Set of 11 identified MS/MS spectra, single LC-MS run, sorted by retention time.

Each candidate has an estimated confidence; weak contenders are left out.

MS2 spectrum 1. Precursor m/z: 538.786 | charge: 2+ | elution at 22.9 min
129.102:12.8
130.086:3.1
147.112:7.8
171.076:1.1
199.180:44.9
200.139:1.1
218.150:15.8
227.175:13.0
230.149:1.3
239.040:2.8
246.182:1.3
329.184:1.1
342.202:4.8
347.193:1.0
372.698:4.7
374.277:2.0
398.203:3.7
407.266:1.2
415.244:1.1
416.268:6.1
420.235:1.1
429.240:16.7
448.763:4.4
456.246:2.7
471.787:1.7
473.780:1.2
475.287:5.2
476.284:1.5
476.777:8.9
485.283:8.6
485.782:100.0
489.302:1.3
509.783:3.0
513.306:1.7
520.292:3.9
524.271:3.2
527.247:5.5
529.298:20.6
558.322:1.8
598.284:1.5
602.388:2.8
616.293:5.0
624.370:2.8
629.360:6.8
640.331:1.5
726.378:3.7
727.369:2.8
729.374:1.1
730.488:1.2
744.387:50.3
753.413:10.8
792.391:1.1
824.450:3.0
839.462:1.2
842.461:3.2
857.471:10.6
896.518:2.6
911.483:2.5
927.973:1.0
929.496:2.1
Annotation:
mz,ion
147.112,y1
218.150,y2
347.193,y3
475.287,y4
227.175,b2
342.202,b3
129.102,y1-H2O
130.086,y1-NH3
200.139,y2-H2O
329.184,y3-H2O
199.180,a2
Match: IIDEMKEAK
Chance of being right: 0.99
Competing matches: none found
Residues whose order the peaks leave open: E4-M5

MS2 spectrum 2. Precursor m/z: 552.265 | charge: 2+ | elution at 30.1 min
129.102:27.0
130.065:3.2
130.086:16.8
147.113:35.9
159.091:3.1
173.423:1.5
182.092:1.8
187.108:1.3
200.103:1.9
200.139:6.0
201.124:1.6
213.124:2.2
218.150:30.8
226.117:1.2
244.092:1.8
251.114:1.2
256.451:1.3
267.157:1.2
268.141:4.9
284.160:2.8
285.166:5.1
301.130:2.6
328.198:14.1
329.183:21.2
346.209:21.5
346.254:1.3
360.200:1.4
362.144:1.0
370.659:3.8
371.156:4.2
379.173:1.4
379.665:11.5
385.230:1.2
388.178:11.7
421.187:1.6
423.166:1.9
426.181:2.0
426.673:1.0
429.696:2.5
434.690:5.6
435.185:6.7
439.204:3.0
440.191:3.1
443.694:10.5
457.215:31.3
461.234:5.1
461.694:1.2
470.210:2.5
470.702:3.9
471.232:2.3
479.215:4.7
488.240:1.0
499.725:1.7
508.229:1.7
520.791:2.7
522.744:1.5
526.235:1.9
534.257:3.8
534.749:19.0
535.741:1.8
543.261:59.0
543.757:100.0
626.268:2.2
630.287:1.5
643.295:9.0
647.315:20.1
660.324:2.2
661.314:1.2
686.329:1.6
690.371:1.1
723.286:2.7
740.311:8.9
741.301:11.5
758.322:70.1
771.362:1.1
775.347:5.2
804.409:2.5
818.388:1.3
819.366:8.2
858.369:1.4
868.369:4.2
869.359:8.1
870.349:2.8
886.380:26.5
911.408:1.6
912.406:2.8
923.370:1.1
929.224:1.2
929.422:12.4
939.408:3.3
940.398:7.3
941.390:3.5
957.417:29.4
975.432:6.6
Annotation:
mz,ion
147.113,y1
218.150,y2
346.209,y3
461.234,y4
647.315,y5
819.366,y7
488.240,y8++
285.166,b2
457.215,b4
643.295,b5
758.322,b6
379.665,b6++
886.380,b7
443.694,b7++
957.417,b8
479.215,b8++
129.102,y1-H2O
130.086,y1-NH3
200.139,y2-H2O
201.124,y2-NH3
328.198,y3-H2O
329.183,y3-NH3
630.287,y5-NH3
267.157,b2-H2O
268.141,b2-NH3
439.204,b4-H2O
440.191,b4-NH3
626.268,b5-NH3
740.311,b6-H2O
741.301,b6-NH3
370.659,b6-H2O++
868.369,b7-H2O
869.359,b7-NH3
434.690,b7-H2O++
435.185,b7-NH3++
939.408,b8-H2O
940.398,b8-NH3
470.210,b8-H2O++
470.702,b8-NH3++
929.422,a8
543.261,parent-H2O++
543.757,parent-NH3++
200.103,int QA
244.092,int DQ
159.091,imm. W
Match: QRGDWDQAK
Chance of being right: 0.99
Competing matches: none found
Residues whose order the peaks leave open: G3-D4

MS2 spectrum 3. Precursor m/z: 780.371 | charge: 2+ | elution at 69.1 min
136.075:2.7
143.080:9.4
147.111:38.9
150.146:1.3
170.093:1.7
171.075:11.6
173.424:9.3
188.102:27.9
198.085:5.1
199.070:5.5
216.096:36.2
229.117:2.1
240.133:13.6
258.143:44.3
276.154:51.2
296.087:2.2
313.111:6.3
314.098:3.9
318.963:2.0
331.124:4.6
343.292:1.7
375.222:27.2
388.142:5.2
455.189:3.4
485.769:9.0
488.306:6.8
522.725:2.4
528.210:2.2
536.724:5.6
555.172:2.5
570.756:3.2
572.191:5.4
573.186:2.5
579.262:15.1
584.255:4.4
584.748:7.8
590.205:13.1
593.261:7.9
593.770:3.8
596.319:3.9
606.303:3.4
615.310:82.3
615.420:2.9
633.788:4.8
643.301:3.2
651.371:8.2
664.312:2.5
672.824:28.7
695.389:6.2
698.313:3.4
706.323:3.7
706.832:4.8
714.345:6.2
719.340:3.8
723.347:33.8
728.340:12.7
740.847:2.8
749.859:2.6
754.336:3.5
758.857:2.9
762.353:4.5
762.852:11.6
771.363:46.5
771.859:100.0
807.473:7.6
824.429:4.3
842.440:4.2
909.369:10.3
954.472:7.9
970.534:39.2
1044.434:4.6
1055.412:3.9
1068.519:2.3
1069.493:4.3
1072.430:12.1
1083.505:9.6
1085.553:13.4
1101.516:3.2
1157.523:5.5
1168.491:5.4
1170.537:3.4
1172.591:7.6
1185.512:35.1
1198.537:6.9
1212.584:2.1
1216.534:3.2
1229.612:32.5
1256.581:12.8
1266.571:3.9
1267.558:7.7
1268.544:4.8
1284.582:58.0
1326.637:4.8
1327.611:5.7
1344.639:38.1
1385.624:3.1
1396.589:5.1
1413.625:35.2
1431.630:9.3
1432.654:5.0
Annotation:
mz,ion
147.111,y1
276.154,y2
375.222,y3
488.306,y4
651.371,y5
807.473,y6
970.534,y7
485.769,y7++
1085.553,y8
1172.591,y9
1229.612,y10
615.310,y10++
1344.639,y11
672.824,y11++
723.347,y12++
216.096,b2
331.124,b3
388.142,b4
590.205,b6
909.369,b8
455.189,b8++
1072.430,b9
536.724,b9++
1185.512,b10
593.261,b10++
1284.582,b11
1413.625,b12
258.143,y2-H2O
1212.584,y10-NH3
606.303,y10-H2O++
1326.637,y11-H2O
1327.611,y11-NH3
664.312,y11-NH3++
714.345,y12-H2O++
198.085,b2-H2O
199.070,b2-NH3
313.111,b3-H2O
314.098,b3-NH3
572.191,b6-H2O
1055.412,b9-NH3
528.210,b9-NH3++
1168.491,b10-NH3
584.255,b10-H2O++
584.748,b10-NH3++
1266.571,b11-H2O
1267.558,b11-NH3
633.788,b11-H2O++
1396.589,b12-NH3
698.313,b12-H2O++
188.102,a2
1044.434,a9
1157.523,a10
1256.581,a11
1385.624,a12
771.363,parent-H2O++
771.859,parent-NH3++
229.117,int VE
596.319,int YRYL
136.075,imm. Y
Match: NTDGSDYRYLVEK
Chance of being right: 0.99
Competing matches: none found
From protein: Argininosuccinate lyase (GPL26_29645, A0AA41FMU1)
Protein positions: 520-532
Protein's organism: Enterocloster citroniae
Residues whose order the peaks leave open: none

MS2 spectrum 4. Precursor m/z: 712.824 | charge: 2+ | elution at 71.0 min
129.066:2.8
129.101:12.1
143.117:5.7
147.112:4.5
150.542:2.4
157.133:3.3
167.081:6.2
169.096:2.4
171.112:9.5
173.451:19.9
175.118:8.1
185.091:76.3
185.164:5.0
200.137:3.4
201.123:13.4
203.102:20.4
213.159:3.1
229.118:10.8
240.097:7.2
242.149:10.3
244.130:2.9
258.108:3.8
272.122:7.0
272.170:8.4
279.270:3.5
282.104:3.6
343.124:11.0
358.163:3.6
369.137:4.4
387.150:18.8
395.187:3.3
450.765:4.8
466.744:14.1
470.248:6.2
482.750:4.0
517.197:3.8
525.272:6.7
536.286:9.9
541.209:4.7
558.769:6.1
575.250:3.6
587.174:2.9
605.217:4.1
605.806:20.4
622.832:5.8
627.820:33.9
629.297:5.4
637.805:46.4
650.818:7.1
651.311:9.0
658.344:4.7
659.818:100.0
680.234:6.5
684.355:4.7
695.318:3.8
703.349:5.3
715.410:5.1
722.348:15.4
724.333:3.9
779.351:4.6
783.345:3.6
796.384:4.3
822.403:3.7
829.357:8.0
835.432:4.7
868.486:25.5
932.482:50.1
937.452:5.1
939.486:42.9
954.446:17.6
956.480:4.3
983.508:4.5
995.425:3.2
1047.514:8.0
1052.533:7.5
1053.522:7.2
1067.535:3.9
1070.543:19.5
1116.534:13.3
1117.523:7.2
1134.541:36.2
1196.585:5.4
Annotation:
mz,ion
175.118,y1
536.286,y4
651.311,y5
722.348,y6
835.432,y7
932.482,y8
466.744,y8++
1047.514,y9
1134.541,y10
868.486,y8-CH4SO
983.508,y9-CH4SO
1070.543,y10-CH4SO
1116.534,y10-H2O
1117.523,y10-NH3
558.769,y10-H2O++
Match: (+42.01)-TM(+15.99)SDPIADM(+15.99)LTR
Chance of being right: 0.99
Competing matches: none found
Residues whose order the peaks leave open: T1-M2, M9-T11

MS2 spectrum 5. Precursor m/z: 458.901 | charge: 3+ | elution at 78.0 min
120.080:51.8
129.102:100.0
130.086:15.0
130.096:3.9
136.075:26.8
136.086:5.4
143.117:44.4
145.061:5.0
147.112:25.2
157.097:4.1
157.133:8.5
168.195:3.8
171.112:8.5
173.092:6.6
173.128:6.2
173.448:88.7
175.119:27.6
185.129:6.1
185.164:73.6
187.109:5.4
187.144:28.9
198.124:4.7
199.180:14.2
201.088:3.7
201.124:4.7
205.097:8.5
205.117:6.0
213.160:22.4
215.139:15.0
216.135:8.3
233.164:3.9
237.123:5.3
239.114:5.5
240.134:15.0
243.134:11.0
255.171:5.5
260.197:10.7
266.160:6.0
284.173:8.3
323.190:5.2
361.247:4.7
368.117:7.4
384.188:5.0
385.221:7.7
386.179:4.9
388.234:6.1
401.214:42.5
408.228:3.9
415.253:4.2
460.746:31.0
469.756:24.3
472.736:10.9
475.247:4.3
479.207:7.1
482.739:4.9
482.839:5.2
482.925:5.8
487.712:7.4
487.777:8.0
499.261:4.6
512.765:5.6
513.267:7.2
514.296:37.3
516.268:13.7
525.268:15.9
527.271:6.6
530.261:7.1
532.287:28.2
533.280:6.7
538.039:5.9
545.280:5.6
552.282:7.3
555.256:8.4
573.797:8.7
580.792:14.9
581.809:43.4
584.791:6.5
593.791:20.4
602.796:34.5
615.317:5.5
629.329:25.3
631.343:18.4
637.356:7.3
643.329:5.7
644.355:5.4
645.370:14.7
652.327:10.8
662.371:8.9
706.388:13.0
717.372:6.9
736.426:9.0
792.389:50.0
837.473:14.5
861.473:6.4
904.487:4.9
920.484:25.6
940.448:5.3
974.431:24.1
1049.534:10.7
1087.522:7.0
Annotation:
mz,ion
147.112,y1
260.197,y2
361.247,y3
637.356,y5
736.426,y6
837.473,y7
487.777,y8++
545.280,y9++
602.796,y10++
652.327,y11++
171.112,b2
129.102,y1-H2O
130.086,y1-NH3
593.791,y10-H2O++
643.329,y11-H2O++
143.117,a2
120.080,imm. F
Match: AVDDHTVEFTLK
Chance of being right: 0.99
Competing matches: none found
Residues whose order the peaks leave open: E8-F9
Likely co-fragmented peptide: LVIEKYDIPER, 3+, precursor 458.93. Ions: y1 175.119, b2 213.160, y3 401.214, y4 514.296, y5 629.329, y6 792.389, b7 861.473, y7 920.484, y8 1049.534

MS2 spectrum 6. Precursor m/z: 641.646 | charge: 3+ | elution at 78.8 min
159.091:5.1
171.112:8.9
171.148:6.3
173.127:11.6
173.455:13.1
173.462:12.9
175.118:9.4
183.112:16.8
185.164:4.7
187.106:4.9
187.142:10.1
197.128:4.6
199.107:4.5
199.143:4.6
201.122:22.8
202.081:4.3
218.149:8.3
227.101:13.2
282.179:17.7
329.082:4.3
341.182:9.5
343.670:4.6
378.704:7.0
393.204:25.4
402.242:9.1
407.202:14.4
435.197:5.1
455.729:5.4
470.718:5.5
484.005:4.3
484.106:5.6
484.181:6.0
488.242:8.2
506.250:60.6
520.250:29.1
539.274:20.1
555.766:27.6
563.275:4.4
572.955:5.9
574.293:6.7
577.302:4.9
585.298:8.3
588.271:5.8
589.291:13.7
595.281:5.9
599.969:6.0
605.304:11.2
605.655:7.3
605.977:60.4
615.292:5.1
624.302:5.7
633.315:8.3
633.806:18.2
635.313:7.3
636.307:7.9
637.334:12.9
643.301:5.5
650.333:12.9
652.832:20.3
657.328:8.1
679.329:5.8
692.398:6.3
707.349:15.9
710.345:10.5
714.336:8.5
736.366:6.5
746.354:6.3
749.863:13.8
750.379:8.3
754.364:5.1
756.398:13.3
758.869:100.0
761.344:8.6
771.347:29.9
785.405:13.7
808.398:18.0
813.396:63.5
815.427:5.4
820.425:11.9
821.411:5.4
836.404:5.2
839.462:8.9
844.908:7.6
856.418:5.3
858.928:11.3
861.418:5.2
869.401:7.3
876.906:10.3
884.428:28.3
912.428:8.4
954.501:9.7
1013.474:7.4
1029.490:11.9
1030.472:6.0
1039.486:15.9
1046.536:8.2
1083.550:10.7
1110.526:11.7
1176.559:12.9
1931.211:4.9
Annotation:
mz,ion
218.149,y2
771.347,y6
884.428,y7
1013.474,y8
1110.526,y9
555.766,y9++
876.906,y14++
912.428,y15++
171.112,b2
650.333,b6
813.396,b7
407.202,b7++
455.729,b8++
1039.486,b9
520.250,b9++
605.304,b11++
201.122,y2-NH3
707.349,y6-CH4SO
844.908,y14-CH4SO++
633.315,b6-NH3
785.405,a7
159.091,imm. W
Match: VAHREGYPEIGM(+15.99)YWAK
Chance of being right: 0.99
Competing matches: none found
From protein: NADH peroxidase (ABID13_001889, A0A3E2VDV0)
Protein positions: 82-97
Protein's organism: Enterocloster citroniae
Residues whose order the peaks leave open: H3-G6, M12-W14, A15-K16

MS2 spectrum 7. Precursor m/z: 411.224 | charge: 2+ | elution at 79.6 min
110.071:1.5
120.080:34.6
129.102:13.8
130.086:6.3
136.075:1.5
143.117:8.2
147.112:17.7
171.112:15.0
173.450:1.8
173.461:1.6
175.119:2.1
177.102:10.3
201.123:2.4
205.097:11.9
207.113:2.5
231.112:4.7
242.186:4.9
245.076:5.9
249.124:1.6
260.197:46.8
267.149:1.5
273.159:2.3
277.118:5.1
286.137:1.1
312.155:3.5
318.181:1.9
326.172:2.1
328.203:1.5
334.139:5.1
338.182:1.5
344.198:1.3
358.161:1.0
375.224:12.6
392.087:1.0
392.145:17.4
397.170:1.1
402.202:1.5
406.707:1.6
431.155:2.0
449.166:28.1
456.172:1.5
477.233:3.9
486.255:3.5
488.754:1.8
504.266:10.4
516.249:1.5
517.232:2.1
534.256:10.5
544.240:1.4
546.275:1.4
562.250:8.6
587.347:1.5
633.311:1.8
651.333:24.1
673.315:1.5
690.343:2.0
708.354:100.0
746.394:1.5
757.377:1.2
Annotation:
mz,ion
147.112,y1
260.197,y2
375.224,y3
504.266,y4
651.333,y5
326.172,y5++
708.354,y6
171.112,b2
318.181,b3
562.250,b5
129.102,y1-H2O
130.086,y1-NH3
242.186,y2-H2O
486.255,y4-H2O
690.343,y6-H2O
544.240,b5-H2O
143.117,a2
534.256,a5
177.102,int GF-CO
205.097,int GF
245.076,int ED
249.124,int FE-CO
277.118,int FE
334.139,int GFE
358.161,int EDI
392.145,int FED
449.166,int GFED
120.080,imm. F
Match: IGFEDIK
Chance of being right: 0.98
Competing matches: none found
Residues whose order the peaks leave open: none

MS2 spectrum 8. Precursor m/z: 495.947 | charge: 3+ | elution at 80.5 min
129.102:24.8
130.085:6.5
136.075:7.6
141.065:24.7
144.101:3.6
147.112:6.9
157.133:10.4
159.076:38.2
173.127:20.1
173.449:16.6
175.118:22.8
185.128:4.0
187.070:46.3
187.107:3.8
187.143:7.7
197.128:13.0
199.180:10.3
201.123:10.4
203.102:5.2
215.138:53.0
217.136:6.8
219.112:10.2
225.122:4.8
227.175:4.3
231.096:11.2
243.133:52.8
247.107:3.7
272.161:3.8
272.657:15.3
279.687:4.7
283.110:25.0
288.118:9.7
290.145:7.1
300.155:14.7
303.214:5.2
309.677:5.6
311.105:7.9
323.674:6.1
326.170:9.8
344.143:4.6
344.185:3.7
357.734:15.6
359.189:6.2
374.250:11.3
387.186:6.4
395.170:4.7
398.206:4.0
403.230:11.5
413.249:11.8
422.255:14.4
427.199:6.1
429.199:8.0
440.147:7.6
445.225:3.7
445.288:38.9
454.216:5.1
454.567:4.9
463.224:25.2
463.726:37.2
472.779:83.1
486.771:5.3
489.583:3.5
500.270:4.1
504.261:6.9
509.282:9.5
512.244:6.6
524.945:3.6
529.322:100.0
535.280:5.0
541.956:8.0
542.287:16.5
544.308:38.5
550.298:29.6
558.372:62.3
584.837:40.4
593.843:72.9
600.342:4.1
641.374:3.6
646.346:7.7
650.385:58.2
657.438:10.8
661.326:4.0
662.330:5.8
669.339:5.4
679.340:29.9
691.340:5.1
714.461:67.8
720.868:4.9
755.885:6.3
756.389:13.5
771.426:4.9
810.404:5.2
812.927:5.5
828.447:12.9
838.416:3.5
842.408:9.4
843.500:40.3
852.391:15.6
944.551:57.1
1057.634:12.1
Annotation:
mz,ion
175.118,y1
303.214,y2
374.250,y3
445.288,y4
558.372,y5
279.687,y5++
657.438,y6
714.461,y7
357.734,y7++
843.500,y8
422.255,y8++
944.551,y9
472.779,y9++
1057.634,y10
529.322,y10++
593.843,y11++
650.385,y12++
187.070,b2
300.155,b3
429.199,b4
413.249,y8-H2O++
584.837,y11-H2O++
641.374,y12-H2O++
159.076,a2
272.161,a3
157.133,int IA-CO
185.128,int IA
187.143,int IT-CO
197.128,int IT-H2O
203.102,int TE-CO
215.138,int IT
225.122,int EI-H2O
231.096,int TE
243.133,int EI
288.118,int TEG
387.186,int TEGV
Match: GEIEITEGVIAAKR
Chance of being right: 0.99
Competing matches: none found
From protein: Phosphate propanoyltransferase (CLOSTASPAR_02636, C0D055)
Protein positions: 106-119
Protein's organism: [Clostridium] asparagiforme
Residues whose order the peaks leave open: G1-E2
Likely co-fragmented peptide: M(+15.99)YEFLDR, 2+, precursor 495.22. Ions: y2 290.145, b2 311.105, y3 403.230, b3 440.147, y4 550.298, y5 679.340, y6 842.408

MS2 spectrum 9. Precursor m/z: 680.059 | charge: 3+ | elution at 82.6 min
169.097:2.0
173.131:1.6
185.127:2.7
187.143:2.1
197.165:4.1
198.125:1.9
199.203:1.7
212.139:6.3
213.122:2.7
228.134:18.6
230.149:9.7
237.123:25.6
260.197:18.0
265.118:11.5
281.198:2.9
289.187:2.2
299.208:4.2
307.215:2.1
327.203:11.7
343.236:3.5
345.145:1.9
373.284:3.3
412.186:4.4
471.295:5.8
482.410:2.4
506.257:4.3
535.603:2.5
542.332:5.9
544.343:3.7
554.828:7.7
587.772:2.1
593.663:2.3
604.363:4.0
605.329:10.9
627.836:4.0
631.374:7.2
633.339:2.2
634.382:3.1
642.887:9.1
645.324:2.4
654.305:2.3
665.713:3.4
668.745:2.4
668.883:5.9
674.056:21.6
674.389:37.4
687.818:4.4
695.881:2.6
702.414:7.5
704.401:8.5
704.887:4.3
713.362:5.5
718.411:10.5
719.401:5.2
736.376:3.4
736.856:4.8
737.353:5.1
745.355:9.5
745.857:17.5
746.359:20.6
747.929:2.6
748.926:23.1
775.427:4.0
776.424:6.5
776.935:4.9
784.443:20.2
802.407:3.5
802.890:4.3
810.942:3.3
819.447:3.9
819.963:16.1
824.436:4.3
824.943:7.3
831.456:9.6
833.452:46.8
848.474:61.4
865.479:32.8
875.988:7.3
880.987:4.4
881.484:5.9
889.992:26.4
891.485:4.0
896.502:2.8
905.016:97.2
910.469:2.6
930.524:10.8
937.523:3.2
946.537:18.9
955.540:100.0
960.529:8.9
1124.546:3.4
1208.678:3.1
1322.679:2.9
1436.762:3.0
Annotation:
mz,ion
260.197,y2
373.284,y3
187.143,y3++
544.343,y5
631.374,y6
702.414,y7
831.456,y8
930.524,y9
642.887,y12++
748.926,y14++
784.443,y15++
819.963,y16++
848.474,y17++
905.016,y18++
955.540,y19++
230.149,b2
343.236,b3
471.295,b5
542.332,b6
554.828,b11++
604.363,b12++
668.883,b13++
704.401,b14++
747.929,b15++
776.424,b16++
833.452,b17++
889.992,b18++
946.537,b19++
634.382,y12-NH3++
896.502,y18-NH3++
212.139,b2-H2O
213.122,b2-NH3
695.881,b14-NH3++
824.436,b17-H2O++
824.943,b17-NH3++
880.987,b18-H2O++
881.484,b18-NH3++
937.523,b19-H2O++
674.056,parent-H2O+++
674.389,parent-NH3+++
169.097,int AP
228.134,int NI
Match: KTLGAAPDRVVVEASGNIIK
Chance of being right: 0.99
Competing matches: none found
From protein: UPF0597 protein ABID13_002835 (ABID13_002835, A0A3E2VS49)
Protein positions: 40-59
Protein's organism: Enterocloster citroniae
Residues whose order the peaks leave open: P7-D8, R9-V11

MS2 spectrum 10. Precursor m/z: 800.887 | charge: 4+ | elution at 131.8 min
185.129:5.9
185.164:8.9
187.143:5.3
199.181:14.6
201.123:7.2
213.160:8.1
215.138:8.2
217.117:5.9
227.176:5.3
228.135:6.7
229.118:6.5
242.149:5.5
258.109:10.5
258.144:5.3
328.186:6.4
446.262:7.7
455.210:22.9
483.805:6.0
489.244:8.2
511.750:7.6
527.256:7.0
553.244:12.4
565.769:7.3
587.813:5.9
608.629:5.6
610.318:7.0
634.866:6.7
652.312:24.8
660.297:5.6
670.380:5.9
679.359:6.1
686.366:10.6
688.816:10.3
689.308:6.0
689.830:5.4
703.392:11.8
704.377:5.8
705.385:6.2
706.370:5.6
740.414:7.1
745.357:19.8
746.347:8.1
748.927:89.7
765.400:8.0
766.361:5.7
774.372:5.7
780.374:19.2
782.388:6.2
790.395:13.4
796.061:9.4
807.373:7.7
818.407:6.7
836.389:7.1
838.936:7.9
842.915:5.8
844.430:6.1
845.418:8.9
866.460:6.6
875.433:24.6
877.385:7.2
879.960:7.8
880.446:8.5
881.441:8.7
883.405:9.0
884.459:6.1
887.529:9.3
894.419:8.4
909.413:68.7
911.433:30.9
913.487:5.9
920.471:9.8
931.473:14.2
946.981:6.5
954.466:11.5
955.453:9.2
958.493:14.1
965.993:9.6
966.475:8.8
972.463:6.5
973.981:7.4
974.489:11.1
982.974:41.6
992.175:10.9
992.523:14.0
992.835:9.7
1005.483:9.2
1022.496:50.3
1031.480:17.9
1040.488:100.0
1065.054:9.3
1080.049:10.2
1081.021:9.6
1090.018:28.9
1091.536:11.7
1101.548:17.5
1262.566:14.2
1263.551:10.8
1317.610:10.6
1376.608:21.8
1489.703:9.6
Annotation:
mz,ion
446.262,y4
703.392,y6
1101.548,y9
1262.566,y10
1376.608,y11
688.816,y11++
1489.703,y12
745.357,y12++
875.433,y14++
954.466,y16++
982.974,y17++
1040.488,y18++
1090.018,y19++
553.244,b4
652.312,b5
780.374,b6
909.413,b7
455.210,b7++
1022.496,b8
511.750,b8++
258.144,y2-H2O
686.366,y6-NH3
973.981,y17-H2O++
1031.480,y18-H2O++
1081.021,y19-H2O++
489.244,b4-CH4SO
845.418,b7-CH4SO
958.493,b8-CH4SO
1005.483,b8-NH3
185.164,int LV-CO
199.181,int LL-CO
213.160,int LV
227.176,int LL
228.135,int VQ
258.109,int QE
328.186,int LVD
974.489,y17-H2O++ M+1
Match: KYNM[+15.9949]VQELVDGGTFLLNC[+58.0055]PWDKEGLEK
Chance of being right: 0.90
Competing matches: none found
From protein: Pyruvate:ferredoxin oxidoreductase (nifJ, A0A3E2VL12)
Protein positions: 493-519
Protein's organism: Enterocloster citroniae

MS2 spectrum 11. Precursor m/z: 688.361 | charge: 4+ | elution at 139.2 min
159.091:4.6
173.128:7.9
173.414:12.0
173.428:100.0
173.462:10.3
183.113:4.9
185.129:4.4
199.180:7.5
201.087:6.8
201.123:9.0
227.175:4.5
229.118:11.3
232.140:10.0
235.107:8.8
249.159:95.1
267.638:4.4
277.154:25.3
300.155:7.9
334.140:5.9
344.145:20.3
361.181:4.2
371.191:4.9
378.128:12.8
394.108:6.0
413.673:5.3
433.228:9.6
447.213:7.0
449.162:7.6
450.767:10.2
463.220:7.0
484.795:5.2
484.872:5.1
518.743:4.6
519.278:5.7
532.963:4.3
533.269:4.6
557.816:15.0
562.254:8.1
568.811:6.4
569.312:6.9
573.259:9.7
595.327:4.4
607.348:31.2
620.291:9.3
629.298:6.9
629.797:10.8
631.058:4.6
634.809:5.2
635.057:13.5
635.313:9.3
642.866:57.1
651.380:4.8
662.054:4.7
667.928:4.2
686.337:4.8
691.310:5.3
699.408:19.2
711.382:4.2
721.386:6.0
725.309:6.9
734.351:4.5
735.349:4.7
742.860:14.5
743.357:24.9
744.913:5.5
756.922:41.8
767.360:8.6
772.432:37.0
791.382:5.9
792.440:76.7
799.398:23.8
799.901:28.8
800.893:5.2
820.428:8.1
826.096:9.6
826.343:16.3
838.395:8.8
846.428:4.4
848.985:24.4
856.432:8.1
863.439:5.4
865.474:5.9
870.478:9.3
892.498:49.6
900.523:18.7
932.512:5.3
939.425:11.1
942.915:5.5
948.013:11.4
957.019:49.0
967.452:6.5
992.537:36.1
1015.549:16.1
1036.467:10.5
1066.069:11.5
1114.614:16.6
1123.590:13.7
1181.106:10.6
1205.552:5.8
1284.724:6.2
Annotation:
mz,ion
232.140,y2
361.181,y3
772.432,y7
900.523,y8
450.767,y8++
1015.549,y9
1114.614,y10
557.816,y10++
607.348,y11++
1284.724,y12
642.866,y12++
699.408,y13++
756.922,y14++
792.440,y15++
848.985,y16++
892.498,y17++
957.019,y18++
992.537,y19++
1066.069,y20++
1123.590,y21++
1181.106,y22++
277.154,b2
620.291,b5
767.360,b6
838.395,b7
948.013,y18-H2O++
1036.467,b9-H2O
249.159,a2
173.128,int SL-CO
183.113,int SL-H2O
185.129,int LA
199.180,int IL-CO
201.087,int AE
201.123,int SL
227.175,int IL
229.118,int LD
300.155,int LAD
334.140,int DFA
344.145,int LDD
371.191,int ADIA
378.128,int DDF
Match: YILDDFAESLADIAVVDKPSKVEGR
Chance of being right: 0.99
Competing matches: none found
From protein: Translation initiation factor IF-3 (infC, C0D2Q1)
Protein positions: 149-173
Protein's organism: [Clostridium] asparagiforme
Residues whose order the peaks leave open: Y1-I2, P19-V22, G24-R25

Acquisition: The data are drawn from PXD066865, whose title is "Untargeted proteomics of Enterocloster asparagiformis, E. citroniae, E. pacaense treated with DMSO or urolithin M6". Sample conditions: material: cell lysate; treatment: vehicle (DMSO); time: 4 h. For digestion, trypsin was used. Acquisition was done on Orbitrap Fusion.